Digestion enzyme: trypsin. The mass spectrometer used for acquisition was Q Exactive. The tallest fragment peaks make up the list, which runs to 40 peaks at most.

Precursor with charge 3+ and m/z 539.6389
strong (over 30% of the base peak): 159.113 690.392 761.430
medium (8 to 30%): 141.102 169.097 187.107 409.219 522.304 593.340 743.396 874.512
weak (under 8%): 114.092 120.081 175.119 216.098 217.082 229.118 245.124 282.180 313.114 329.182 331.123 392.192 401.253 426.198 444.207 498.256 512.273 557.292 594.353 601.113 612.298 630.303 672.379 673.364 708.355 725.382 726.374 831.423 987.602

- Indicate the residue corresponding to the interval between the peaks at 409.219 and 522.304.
  The distance between the peaks is 113.085, which fits the residue mass of leucine or isoleucine (L/I), 113.084.

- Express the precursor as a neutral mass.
  The calculation (m/z − 1.00728) × 3 returns 1615.895 Da.

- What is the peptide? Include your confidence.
  SVLDTNLLAPAIFSR - 0.99

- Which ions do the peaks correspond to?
  imm. F (120.081) | a2 (159.113) | b2-H2O (169.097) | y1 (175.119) | b2 (187.107) | internal TN (216.098) | internal DT (217.082) | internal LD (229.118) | y2-NH3 (245.124) | b3-H2O (282.180) | internal DTN-H2O (313.114) | internal TNL (329.182) | internal DTN (331.123) | y3-NH3 (392.192) | y3 (409.219) | internal LDTN (444.207) | b5-H2O (498.256) | y4 (522.304) | y5 (593.340) | b6-H2O (612.298) | b6 (630.303) | y6-H2O (672.379) | y6-NH3 (673.364) | y6 (690.392) | b7-H2O (725.382) | b7 (743.396) | y7 (761.430) | y8 (874.512) | y9 (987.602)

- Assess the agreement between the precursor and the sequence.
  m/z calculated: 539.6384. Resulting error: +0.9 ppm.

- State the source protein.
  Farnesol dehydrogenase (LOC412458, A0A7M7MPK3), residues 107 to 121.

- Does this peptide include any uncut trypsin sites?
  None present.

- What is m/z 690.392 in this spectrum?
  m/z 690.392 corresponds to y6, i.e. the last 6 residues (PAIFSR), charge 1+.